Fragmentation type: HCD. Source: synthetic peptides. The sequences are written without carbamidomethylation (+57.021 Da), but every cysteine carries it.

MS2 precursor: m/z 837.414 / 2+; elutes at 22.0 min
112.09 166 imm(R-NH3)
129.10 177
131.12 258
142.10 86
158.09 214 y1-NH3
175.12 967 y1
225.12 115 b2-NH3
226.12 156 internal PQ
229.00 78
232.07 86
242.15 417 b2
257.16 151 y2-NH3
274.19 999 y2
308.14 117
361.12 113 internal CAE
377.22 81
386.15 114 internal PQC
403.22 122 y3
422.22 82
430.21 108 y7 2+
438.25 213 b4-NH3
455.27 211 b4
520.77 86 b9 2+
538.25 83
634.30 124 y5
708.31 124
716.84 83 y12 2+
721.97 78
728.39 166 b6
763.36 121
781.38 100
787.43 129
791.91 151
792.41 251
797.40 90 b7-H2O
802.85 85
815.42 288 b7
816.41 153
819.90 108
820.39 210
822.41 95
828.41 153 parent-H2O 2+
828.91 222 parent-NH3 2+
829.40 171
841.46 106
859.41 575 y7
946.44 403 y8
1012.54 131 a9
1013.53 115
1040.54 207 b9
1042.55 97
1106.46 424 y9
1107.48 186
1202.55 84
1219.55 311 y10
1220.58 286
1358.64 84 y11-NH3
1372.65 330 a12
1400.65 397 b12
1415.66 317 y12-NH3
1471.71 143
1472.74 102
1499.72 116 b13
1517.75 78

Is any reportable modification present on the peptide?
No modification to report.

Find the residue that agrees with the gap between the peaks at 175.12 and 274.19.
The interval measures 99.07 and matches valine (V), residue mass 99.07.

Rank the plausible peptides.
{"LQGRLCSPQCAEVR": 0.99}

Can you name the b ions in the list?
b2, b4, b6, b7, b9, b12 and b13.

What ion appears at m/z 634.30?
At m/z 634.30 the ion is y5, which denotes the last 5 residues (CAEVR), charge 1+.